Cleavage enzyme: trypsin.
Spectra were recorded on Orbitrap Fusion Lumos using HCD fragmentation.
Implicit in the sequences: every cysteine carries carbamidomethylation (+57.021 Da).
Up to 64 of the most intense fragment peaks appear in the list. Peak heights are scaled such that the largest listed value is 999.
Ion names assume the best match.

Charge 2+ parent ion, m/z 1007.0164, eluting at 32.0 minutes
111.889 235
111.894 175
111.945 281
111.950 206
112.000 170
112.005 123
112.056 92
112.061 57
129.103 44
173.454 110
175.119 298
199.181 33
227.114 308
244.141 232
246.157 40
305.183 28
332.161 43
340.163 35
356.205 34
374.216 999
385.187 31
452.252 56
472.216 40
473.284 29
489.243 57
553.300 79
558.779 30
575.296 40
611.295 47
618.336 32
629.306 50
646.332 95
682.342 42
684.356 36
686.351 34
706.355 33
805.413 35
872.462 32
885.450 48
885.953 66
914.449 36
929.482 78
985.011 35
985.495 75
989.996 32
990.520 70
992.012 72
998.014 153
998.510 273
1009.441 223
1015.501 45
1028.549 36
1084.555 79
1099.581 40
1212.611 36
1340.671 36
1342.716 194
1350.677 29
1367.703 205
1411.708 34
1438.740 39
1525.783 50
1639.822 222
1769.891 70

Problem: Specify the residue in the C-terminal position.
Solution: Arginine, written R.

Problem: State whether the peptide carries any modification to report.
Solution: No, nothing to report.

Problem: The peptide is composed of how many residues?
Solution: Number of residues: 20.

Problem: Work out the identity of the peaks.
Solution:
175.119 y1
227.114 b2-NH3
244.141 b2
246.157 y2
332.161 internal PFS
340.163 internal APGN
356.205 y3-H2O
374.216 y3
472.216 y4-NH3
489.243 y4
575.296 b5
618.336 a6
629.306 b6-NH3
646.332 b6
684.356 y14++
706.355 b15++
872.462 y8
885.450 y18++
885.953 y18++ M+1
914.449 b9
929.482 y9
985.495 b10
998.014 precursor-H2O++
998.510 precursor-NH3++
1028.549 y10
1084.555 b11
1099.581 y11
1212.611 b13
1340.671 b14
1350.677 y14-NH3
1367.703 y14
1411.708 b15
1438.740 y15
1525.783 y16
1639.822 b17
1769.891 y18

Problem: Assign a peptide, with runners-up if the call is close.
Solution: SRPFSAPGNAVGAQALDQAR (very strong, 99%)

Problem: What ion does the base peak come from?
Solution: m/z: 374.216 | Ion: y3 | Description: the last 3 residues (QAR), charge 1+

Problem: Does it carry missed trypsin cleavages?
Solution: There are none.